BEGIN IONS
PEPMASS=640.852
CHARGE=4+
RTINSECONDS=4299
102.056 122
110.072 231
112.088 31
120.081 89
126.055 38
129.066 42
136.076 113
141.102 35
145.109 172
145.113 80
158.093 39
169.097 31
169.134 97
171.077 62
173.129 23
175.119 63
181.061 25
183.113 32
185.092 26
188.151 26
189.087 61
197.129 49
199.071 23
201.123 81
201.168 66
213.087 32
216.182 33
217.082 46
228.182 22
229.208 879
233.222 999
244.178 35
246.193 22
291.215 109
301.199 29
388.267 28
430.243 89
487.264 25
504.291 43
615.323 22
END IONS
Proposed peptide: (itraq4)-VADGQISTEVSEAPVASDK(itraq4)PK(itraq4) [fairly high, 90%]
Molecular formula: C102[13C]9H186N27[15N]3O38
Cleavages seen: 6 of 20
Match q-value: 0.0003
Residues the ladder does not order: A2-D3, I6-K19
Peaks accounted for: 102.056 is imm. E | 145.109 is cleaved tag | 216.182 is a1 | 244.178 is b1 | 291.215 is y1 | 388.267 is y2 | 430.243 is b3 | 487.264 is b4 | 615.323 is b5

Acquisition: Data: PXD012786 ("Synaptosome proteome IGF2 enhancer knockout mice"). Sample origin: Mus musculus. Recorded for this sample: strain: 129S1 background; material: striatal synaptosomes; itraq channels: wild type and Igf2 enhancer knockout striatum pools. Proteolysis was carried out with trypsin. The mass spectrometer was Q Exactive.